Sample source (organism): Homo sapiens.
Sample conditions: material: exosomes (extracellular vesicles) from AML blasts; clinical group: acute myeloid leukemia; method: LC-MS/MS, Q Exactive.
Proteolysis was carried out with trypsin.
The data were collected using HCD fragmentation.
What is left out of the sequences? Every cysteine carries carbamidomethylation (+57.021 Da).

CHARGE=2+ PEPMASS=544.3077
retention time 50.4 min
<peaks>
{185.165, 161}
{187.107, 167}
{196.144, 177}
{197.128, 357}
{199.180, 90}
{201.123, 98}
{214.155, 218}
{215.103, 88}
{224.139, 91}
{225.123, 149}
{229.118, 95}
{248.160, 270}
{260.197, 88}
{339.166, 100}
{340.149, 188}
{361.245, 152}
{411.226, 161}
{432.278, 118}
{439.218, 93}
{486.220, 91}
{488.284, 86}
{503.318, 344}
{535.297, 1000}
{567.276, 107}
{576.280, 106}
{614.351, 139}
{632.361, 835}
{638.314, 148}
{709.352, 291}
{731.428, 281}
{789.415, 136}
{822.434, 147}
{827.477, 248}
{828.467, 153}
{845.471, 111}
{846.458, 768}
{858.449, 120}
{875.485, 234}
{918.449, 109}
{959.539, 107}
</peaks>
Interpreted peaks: 248.160 (y2 +TK); 361.245 (y3 +L); 432.278 (y4 +A); 503.318 (y5 +A); 632.361 (y6 +E); 731.428 (y7 +V); 846.458 (y8 +D); 959.539 (y9 +L); 614.351 (y6-H2O); 224.139 (b2-H2O); 225.123 (b2-NH3); 339.166 (b3-H2O); 340.149 (b3-NH3); 439.218 (b4-NH3); 567.276 (b5-H2O); 638.314 (b6-H2O); 709.352 (b7-H2O); 822.434 (b8-H2O); 214.155 (a2); 535.297 (parent-H2O^2+); 187.107 (int DV-CO); 201.123 (int LD-CO); 215.103 (int DV); 229.118 (int LD)
Putative peptide: QLDVEAALTK
Match confidence: 0.99
Mods: none
Chemical formula: C47H82N12O17
Calculated mass: 1086.5921 Da
Intensity explained: 71%
From protein: Interleukin-24 (IL24, Q13007)
Location: 179-188
Taxon: Homo sapiens
Residues the ladder does not order: T9-K10